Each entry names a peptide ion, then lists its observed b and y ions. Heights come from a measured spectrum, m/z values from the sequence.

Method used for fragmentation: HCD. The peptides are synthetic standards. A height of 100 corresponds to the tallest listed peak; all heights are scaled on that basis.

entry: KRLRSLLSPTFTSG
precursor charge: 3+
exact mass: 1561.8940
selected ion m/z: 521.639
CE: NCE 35
peak_mz	RelativeIntensity	label
163.071	88	y2
264.119	10	y3
277.698	1	b4++
285.203	5	b2
377.756	1	b6++
398.287	1	b3
434.298	3	b7++
477.814	26	b8++
526.340	4	b9++
576.864	100	b10++
650.398	87	b11++
700.922	24	b12++

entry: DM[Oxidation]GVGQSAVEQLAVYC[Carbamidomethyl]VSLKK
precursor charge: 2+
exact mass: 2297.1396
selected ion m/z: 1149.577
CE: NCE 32
peak_mz	RelativeIntensity	label
147.113	13	y1
263.070	65	b2
275.208	37	y2
320.091	86	b3
388.292	8	y3
419.159	55	b4
475.324	61	y4
476.181	18	b5
574.392	21	y5
604.240	24	b6
691.272	14	b7
734.423	49	y6
762.309	19	b8
861.377	14	b9
897.486	100	y7
940.501	18	y17++
996.555	55	y8
1067.592	58	y9
1180.676	25	y10
1231.562	9	b12
1308.734	33	y11
1401.668	8	b14
1437.777	55	y12
1536.845	26	y13
1607.883	13	y14
1694.915	24	y15

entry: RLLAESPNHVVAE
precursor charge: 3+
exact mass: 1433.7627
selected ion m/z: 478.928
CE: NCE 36
peak_mz	RelativeIntensity	label
148.060	74	y1
219.098	26	y2
270.192	4	b2
335.698	1	b6++
383.277	13	b3
384.224	1	b7++
454.314	20	b4
509.775	63	b9++
554.293	1	y5
559.309	13	b10++
583.356	29	b5
608.844	3	b11++
670.388	18	b6
765.389	1	y7
767.441	1	b7
881.484	100	b8
1018.543	5	b9

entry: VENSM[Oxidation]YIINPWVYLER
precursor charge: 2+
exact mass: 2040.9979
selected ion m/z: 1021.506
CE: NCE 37
peak_mz	RelativeIntensity	label
175.119	58	y1
229.118	39	b2
304.162	14	y2
343.161	15	b3
417.246	21	y3
430.193	12	b4
577.229	10	b5
580.309	59	y4
679.377	16	y5
740.292	5	b6
853.376	2	b7
865.457	8	y6
962.509	100	y7
1076.552	70	y8
1189.636	75	y9
1302.720	37	y10
1465.784	25	y11
1612.819	1	y12

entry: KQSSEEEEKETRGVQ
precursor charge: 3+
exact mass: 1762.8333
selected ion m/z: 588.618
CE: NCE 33
peak_mz	RelativeIntensity	label
147.076	11	y1
246.145	1	y2
257.161	9	b2
303.166	1	y3
344.193	3	b3
345.159	1	b6++
409.230	22	y7++
409.680	1	b7++
431.225	2	b4
459.267	5	y4
473.751	23	y8++
538.273	9	y9++
560.315	32	y5
602.794	17	y10++
653.294	1	b11++
667.315	10	y11++
689.358	51	y6
710.831	15	y12++
731.344	3	b12++
754.347	100	y13++
759.855	2	b13++
809.389	33	b14++
817.453	21	y7
818.376	63	y14++
946.495	10	y8
1075.538	6	y9
1204.580	2	y10

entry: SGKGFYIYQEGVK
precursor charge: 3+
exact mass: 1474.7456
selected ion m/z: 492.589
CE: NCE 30
peak_mz	RelativeIntensity	label
137.081	4	b3++
145.061	1	b2
147.113	13	y1
246.181	5	y2
273.156	3	b3
280.656	1	y5++
303.203	17	y3
320.658	1	b6++
330.177	1	b4
362.187	10	y6++
418.729	1	y7++
432.245	21	y4
477.246	16	b5
560.304	29	y5
640.309	89	b6
666.353	2	y11++
723.367	100	y6
753.393	26	b7
836.451	11	y7
916.456	1	b8

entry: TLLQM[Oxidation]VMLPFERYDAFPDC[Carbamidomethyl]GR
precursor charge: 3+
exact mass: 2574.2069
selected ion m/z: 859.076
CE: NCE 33
peak_mz	RelativeIntensity	label
175.119	24	y1
215.139	78	b2
328.223	12	b3
392.171	100	y3
604.251	23	y5
628.777	9	y10++
815.359	89	y13++
822.356	42	y7
871.901	41	y14++
937.422	64	y15++
986.956	43	y16++
1060.474	33	y17++
1092.529	41	b18++
1100.447	14	y9
1124.503	12	y18++
1181.045	12	y19++

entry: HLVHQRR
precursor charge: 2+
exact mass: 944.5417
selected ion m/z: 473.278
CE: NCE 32
peak_mz	RelativeIntensity	label
175.119	100	y1
251.150	59	b2
298.672	3	y4++
348.207	4	y5++
350.219	13	b3
404.749	20	y6++
459.279	6	y3
487.278	6	b4
596.338	17	y4
615.336	3	b5
695.406	15	y5
771.437	19	b6
808.490	5	y6

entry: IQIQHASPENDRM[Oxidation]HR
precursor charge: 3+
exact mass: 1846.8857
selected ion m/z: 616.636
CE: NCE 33
peak_mz	RelativeIntensity	label
175.119	28	y1
242.150	100	b2
308.161	9	y4++
312.178	4	y2
355.234	14	b3
422.696	6	y6++
459.213	1	y3
483.293	2	b4
487.217	2	y7++
535.743	6	y8++
579.259	30	y9++
614.778	41	y10++
617.297	66	b11++
620.352	6	b5
683.307	65	y11++
691.389	3	b6
695.347	2	b12++
747.337	35	y12++
803.879	55	y13++
837.394	3	b14++
867.908	6	y14++
1004.516	1	b9
1233.586	2	b11

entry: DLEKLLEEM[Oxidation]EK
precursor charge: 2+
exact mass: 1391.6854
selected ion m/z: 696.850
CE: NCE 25
peak_mz	RelativeIntensity	label
147.113	13	y1
229.118	42	b2
276.155	9	y2
358.161	30	b3
423.191	21	y3
485.758	1	b8++
486.256	18	b4
518.273	47	y8++
552.233	41	y4
582.794	53	y9++
599.340	56	b5
639.336	54	y10++
681.276	61	y5
712.424	34	b6
794.360	100	y6
841.467	22	b7
907.444	89	y7
970.509	9	b8
1035.539	29	y8
1117.545	4	b9
1164.582	14	y9
1246.587	11	b10

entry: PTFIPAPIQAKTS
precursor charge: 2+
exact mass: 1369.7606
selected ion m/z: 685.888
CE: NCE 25
peak_mz	RelativeIntensity	label
106.050	1	y1
199.108	17	b2
207.098	3	y2
335.193	6	y3
346.176	88	b3
372.716	1	y7++
406.230	4	y4
456.761	8	y9++
459.260	68	b4
513.303	2	y10++
534.288	4	y5
556.313	3	b5
582.842	1	b11++
586.837	1	y11++
627.350	6	b6
633.366	6	b12++
637.361	1	y12++
647.372	1	y6
724.403	1	b7
744.425	11	y7
815.462	3	y8
837.487	2	b8
912.515	100	y9
965.545	2	b9
1025.599	7	y10
1036.583	4	b10
1164.678	1	b11
1172.667	7	y11
1273.715	2	y12